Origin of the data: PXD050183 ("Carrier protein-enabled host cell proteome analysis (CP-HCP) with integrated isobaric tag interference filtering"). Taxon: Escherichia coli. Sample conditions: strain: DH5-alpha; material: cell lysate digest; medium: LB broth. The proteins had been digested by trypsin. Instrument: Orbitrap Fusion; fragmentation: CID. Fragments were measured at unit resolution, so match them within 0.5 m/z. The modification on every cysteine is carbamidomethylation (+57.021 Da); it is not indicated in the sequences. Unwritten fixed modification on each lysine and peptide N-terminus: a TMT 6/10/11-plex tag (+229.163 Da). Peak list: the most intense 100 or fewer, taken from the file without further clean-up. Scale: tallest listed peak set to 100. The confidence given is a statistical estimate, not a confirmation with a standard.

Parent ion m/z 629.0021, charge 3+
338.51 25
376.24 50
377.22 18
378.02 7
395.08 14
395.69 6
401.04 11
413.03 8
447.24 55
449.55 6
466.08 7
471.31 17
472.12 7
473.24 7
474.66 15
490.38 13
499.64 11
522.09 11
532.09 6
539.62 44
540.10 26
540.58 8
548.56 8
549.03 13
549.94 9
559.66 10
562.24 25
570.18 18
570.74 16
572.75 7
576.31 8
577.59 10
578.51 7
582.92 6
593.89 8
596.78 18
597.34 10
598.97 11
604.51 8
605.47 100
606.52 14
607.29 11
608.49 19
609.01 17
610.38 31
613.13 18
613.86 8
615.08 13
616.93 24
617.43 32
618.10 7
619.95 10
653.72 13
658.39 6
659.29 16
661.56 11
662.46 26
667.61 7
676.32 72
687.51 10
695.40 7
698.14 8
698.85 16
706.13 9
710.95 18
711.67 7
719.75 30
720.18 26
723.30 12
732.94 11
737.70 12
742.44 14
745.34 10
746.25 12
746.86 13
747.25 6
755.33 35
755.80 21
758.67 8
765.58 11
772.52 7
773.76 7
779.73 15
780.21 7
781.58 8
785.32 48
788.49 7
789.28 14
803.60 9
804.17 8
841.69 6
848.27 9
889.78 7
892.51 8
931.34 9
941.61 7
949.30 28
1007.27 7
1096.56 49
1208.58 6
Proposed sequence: VTDMDGTFLNDAK
Confidence: 0.99
PTMs: only the fixed ones
Formula: C76[13C]8H135N17[15N]2O27S
Calculated mass: 1883.9705 Da
Matched intensity: 34%
Bond coverage: 6 of 12
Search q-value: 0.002
Source protein: Sugar phosphatase YbiV (ybiV, P75792)
Position in protein: 7-19
Species: Escherichia coli
Specificity: one end was not made by the enzyme
Peaks accounted for: 376.24 is y1 | 377.22 is y1 isotope | 447.24 is y2 | 539.62 is b8-H2O^2+ | 562.24 is y3 | 605.47 is y9^2+ or b9^2+ | 659.29 is y4-NH3 or b4-NH3 | 676.32 is y4 or b4 | 710.95 is b11-H2O^2+ | 755.33 is b12^2+ | 789.28 is y5 | 848.27 is b6 | 931.34 is b7-H2O | 949.30 is b7 | 1096.56 is b8